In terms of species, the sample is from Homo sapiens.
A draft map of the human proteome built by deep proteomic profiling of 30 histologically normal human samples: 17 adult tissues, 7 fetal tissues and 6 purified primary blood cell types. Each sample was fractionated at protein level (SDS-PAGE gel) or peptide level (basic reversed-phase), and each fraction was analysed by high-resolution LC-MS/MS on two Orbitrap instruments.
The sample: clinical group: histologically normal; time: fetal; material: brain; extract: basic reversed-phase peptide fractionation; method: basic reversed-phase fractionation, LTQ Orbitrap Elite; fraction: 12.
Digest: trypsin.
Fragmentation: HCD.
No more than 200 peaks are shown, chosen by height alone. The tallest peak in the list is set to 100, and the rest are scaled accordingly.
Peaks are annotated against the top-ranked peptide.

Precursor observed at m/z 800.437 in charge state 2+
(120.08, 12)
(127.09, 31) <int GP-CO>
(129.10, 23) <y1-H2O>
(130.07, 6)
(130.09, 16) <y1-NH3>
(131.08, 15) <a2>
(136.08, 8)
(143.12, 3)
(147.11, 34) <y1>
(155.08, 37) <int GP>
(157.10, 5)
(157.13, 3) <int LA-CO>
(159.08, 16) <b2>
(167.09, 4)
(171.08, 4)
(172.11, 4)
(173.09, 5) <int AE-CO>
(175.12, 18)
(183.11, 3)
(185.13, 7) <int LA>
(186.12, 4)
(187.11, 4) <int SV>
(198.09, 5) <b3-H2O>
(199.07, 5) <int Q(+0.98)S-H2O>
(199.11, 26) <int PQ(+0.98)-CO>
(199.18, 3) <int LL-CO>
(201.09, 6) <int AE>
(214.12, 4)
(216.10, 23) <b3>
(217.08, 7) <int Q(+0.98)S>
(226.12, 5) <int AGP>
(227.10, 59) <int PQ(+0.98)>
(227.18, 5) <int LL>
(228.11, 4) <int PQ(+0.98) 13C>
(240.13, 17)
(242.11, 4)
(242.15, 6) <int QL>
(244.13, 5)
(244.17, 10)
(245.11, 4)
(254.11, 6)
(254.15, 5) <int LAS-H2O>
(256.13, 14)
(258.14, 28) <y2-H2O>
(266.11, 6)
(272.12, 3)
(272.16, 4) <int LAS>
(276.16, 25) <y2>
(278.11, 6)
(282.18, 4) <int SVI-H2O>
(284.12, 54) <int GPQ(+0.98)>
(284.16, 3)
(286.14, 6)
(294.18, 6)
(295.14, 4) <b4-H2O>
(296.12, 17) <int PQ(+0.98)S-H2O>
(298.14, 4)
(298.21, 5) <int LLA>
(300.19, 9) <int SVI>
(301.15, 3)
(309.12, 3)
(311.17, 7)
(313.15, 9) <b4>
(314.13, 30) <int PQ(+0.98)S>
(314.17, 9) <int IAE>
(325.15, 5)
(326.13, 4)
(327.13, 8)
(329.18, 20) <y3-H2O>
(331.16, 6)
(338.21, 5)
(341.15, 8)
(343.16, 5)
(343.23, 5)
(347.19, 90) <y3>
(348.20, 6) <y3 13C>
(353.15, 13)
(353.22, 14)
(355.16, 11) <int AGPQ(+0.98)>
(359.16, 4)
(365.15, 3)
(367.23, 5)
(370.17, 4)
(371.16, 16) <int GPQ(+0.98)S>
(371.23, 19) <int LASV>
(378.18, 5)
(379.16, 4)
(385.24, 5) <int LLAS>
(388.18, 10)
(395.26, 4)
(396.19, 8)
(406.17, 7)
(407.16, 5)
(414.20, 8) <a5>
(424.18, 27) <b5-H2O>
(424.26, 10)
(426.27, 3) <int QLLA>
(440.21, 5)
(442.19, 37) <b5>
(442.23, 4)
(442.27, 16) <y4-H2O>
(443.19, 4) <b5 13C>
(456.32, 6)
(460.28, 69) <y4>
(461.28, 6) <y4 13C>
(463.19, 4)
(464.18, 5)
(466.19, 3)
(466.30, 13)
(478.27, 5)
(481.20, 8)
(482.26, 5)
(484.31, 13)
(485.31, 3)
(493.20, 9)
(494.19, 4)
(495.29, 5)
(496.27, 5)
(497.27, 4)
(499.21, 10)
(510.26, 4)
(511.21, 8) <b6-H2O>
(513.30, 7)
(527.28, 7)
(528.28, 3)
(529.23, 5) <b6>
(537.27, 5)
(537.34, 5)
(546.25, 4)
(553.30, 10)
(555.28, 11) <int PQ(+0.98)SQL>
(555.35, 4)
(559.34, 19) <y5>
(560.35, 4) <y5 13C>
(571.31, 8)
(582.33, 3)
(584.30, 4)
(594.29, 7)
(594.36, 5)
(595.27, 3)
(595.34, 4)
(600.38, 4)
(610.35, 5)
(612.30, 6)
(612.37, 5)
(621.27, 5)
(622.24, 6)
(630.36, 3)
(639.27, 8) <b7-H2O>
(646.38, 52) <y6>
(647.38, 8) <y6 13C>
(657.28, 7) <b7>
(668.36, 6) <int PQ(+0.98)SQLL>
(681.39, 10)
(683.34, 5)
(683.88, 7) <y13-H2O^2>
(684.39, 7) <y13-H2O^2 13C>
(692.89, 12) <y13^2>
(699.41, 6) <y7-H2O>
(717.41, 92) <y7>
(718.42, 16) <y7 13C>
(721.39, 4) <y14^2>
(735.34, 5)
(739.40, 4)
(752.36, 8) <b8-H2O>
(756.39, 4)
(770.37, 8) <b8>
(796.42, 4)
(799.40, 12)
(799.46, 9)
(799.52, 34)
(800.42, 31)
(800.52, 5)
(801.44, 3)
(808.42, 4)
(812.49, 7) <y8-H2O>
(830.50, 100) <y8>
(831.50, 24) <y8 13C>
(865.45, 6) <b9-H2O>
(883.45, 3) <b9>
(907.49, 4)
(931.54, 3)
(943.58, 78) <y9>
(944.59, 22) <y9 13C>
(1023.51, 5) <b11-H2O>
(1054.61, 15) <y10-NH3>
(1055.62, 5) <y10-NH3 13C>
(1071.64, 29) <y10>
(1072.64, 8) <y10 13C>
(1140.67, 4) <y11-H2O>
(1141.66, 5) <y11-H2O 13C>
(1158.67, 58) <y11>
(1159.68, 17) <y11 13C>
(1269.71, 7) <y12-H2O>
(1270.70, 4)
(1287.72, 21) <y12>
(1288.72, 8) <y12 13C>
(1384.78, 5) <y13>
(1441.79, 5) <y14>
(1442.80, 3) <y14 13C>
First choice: SAGPQ(+0.98)SQLLASVIAEK
Probability: 99%
Chemical formula: C69H118N18O25 | Theoretical neutral mass: 1598.8516 Da | Cleavages seen: 14 of 15 | Protein: Beta-adducin (ADD2, P35612) | Neutral mass: 1598.859 Da